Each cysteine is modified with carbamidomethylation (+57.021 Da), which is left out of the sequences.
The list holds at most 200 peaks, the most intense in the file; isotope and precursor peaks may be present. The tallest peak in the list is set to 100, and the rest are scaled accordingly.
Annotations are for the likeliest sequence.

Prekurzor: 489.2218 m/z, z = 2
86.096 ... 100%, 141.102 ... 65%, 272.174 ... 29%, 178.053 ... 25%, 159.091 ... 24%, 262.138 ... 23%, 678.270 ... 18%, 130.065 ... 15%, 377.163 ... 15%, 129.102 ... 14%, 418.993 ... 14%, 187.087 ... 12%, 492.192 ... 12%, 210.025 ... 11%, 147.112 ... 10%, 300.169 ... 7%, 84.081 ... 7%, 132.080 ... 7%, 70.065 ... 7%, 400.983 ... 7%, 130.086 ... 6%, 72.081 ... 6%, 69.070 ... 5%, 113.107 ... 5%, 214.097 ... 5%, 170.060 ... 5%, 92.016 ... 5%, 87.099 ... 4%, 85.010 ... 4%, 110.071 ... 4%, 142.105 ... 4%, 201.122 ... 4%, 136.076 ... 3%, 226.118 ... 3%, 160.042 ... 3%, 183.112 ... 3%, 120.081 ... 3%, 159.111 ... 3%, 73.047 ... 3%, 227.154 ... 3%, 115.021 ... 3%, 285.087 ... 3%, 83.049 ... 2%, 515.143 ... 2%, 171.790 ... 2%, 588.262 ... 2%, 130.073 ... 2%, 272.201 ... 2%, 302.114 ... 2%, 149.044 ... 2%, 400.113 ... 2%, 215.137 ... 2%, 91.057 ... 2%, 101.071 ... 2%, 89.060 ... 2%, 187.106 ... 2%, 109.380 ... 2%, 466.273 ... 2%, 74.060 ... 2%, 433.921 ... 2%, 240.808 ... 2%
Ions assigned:
m/z 84.08: immonium K-NH3
m/z 86.10: immonium L/I
m/z 87.10: immonium L/I isotope
m/z 129.10: y1-H2O
m/z 130.09: y1-NH3
m/z 147.11: y1
m/z 159.09: immonium W
m/z 262.14: y2
m/z 272.17: a2
m/z 300.17: b2
m/z 302.11: internal-WD
m/z 377.16: y3
m/z 492.19: y4
m/z 678.27: y5
Top candidate: IWWDDDK (near certain, 98%)
Mods: none | Chemical formula: C46H60N10O14 | Monoisotopic mass: 976.4290 Da | Precursor mass error: +0.0 ppm | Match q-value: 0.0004 | Termini: one end was not made by the enzyme

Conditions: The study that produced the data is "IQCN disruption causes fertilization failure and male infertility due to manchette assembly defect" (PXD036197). The analysed material came from Mus musculus. Experimental condition: strain: C57BL/6J; material: testis; time: 8 weeks of age; extract: calmodulin immunoprecipitation eluate. Cleaved with trypsin. Mass spectrometer used: Q Exactive HF. Fragment m/z values are singly charged equivalents where a charge could be assigned, and as recorded otherwise.